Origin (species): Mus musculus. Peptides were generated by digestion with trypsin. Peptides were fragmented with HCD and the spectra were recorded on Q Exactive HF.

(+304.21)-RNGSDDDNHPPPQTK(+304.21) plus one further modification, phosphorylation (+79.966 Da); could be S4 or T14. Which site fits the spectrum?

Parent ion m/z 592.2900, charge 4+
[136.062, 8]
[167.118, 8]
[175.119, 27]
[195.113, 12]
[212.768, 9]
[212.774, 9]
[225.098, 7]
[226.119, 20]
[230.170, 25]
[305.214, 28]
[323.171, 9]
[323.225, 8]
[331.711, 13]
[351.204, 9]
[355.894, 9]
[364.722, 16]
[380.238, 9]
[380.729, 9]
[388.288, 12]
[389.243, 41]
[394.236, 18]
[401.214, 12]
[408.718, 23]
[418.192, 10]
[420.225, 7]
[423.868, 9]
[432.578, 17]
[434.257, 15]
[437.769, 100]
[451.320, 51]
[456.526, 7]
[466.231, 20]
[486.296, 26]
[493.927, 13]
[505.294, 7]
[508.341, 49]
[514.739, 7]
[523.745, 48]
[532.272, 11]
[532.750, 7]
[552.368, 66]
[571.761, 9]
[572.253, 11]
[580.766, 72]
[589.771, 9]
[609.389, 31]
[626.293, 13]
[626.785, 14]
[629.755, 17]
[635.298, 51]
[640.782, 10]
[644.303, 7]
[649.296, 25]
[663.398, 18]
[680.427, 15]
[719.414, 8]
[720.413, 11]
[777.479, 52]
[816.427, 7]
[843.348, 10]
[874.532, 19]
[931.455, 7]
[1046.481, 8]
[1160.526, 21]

The modification is located at S4, i.e. (+304.21)-RNGS(+79.97)DDDNHPPPQTK(+304.21). Putting the modification on S4 matches y5++ at 437.769, y2 at 552.368 and y4 at 777.479; putting it on T14 does not.

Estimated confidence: 99%
Ions assigned:
y5++: 437.769
b8-H3PO4++: 580.766
y2: 552.368
y4: 777.479
y1: 451.320
b7-H3PO4++: 523.745
y4++: 389.243
tag ion: 305.214
y6++: 486.296
b9-H3PO4++: 649.296
b5-H3PO4++: 408.718
b8-H3PO4: 1160.526
internal PQ: 226.119
b6-H3PO4++: 466.231
y5: 874.532
y3-NH3: 663.398
b8++: 629.755
y3: 680.427
y3-H2O++: 331.711
internal PP: 195.113
internal PPQ: 323.171
b4-H3PO4++: 351.204
y4-NH3++: 380.729
y4-H2O++: 380.238
internal PP-CO: 167.118
b7-H3PO4: 1046.481
internal PPPQ: 420.225
b6-H3PO4: 931.455
b5-H3PO4: 816.427